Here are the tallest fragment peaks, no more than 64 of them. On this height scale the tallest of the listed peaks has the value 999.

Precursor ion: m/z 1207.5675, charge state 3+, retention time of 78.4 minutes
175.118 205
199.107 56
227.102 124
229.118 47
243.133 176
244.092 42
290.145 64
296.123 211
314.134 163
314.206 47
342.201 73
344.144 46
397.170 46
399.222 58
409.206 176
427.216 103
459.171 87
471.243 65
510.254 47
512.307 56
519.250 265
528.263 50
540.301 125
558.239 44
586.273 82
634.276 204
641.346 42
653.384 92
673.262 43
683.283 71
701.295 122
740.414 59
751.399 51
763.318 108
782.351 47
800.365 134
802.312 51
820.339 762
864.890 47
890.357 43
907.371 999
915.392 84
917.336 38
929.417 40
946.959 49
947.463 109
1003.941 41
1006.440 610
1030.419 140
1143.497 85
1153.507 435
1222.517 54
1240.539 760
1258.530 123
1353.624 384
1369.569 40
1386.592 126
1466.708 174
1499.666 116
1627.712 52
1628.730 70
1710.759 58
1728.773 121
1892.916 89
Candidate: LEVEDDVDDLDQIQTPESLLLSFVSGEDTQDR - 0.99
Modifications: none | Formula: C153H242N38O63 | Matched intensity: 88% | Backbone bonds with an ion: 25 of 31 | Order taken from the database: L1-E2, Q14-T15, P16-L19, T29-Q30
Marked peaks:
175.118	y1
290.145	y2
519.250	y4
634.276	y5
763.318	y6
820.339	y7
907.371	y8
1006.440	y9
1153.507	y10
1240.539	y11
1353.624	y12
1466.708	y13
1892.916	y17
946.959	y17^2
243.133	b2
342.201	b3
471.243	b4
586.273	b5
701.295	b6
800.365	b7
915.392	b8
1030.419	b9
1143.497	b10
1258.530	b11
1386.592	b12
1499.666	b13
1728.773	b15
1222.517	y11-H2O
683.283	b6-H2O
782.351	b7-H2O
1369.569	b12-NH3
1710.759	b15-H2O
314.206	a3
199.107	internal TP
227.102	internal PE
229.118	internal EV
244.092	internal DQ
296.123	internal PES-H2O
314.134	internal PES
344.144	internal VED
427.216	internal PESL
459.171	internal VEDD
540.301	internal PESLL
653.384	internal PESLLL
947.463	y17^2 M+1

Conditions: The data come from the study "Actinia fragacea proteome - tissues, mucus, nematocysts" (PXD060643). Sample species: Actinia fragacea. Digestion was done with trypsin. Source instrument: Q Exactive HF.